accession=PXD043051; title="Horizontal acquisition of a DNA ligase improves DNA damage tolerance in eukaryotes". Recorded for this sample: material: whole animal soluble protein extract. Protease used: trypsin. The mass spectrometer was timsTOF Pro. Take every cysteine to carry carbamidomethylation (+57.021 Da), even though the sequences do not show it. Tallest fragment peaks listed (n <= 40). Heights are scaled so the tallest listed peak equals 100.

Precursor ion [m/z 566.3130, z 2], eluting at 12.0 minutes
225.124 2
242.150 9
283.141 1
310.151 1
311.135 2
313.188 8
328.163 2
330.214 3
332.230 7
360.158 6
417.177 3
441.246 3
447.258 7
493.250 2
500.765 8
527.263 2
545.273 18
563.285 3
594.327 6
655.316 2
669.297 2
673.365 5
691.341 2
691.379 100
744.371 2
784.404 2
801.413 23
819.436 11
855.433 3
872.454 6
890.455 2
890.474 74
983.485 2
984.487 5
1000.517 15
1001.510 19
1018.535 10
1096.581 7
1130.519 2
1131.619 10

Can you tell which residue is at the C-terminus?
That is lysine (K).

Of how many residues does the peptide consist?
Length: 10 residues.

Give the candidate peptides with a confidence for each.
{"LQAQPFDGKK": 0.99}

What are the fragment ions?
225.124  b2-NH3
242.150  b2
313.188  b3
328.163  internal-QAQ
332.230  y3
360.158  internal-PFD
417.177  internal-PFDG
441.246  b4
447.258  y4
500.765  y9-H2O(2+)
545.273  internal-PFDGK
594.327  y5
673.365  y6-H2O
691.379  y6
819.436  y7
890.474  y8
1000.517  y9-H2O
1001.510  y9-NH3
1018.535  y9
1131.619  precursor